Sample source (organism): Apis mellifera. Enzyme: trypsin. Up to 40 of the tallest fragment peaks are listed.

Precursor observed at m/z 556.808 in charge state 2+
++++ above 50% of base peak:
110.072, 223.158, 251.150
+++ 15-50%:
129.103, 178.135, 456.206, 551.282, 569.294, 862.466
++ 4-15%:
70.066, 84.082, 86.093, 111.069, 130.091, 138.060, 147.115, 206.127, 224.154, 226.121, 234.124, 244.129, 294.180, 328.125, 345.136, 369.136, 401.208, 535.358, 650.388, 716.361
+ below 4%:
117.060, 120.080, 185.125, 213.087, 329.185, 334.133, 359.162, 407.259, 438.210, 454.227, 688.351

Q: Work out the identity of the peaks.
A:
mz,ion
147.115,y1
294.180,y2
407.259,y3
535.358,y4
650.388,y5
862.466,y7
251.150,b2
129.103,y1-H2O
688.351,b6-H2O
401.208,b7-H2O 2+
223.158,a2
213.087,int PD
244.129,int DK
359.162,int DDK
456.206,int PDDK
569.294,int PDDKL
716.361,int PDDKLF
70.066,imm. P
84.082,imm. K-NH3
110.072,imm. H
120.080,imm. F

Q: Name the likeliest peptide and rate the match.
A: HLPDDKLFK (almost certain)

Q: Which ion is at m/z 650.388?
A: At m/z 650.388 the ion is y5, which denotes the last 5 residues (DKLFK), charge 1+.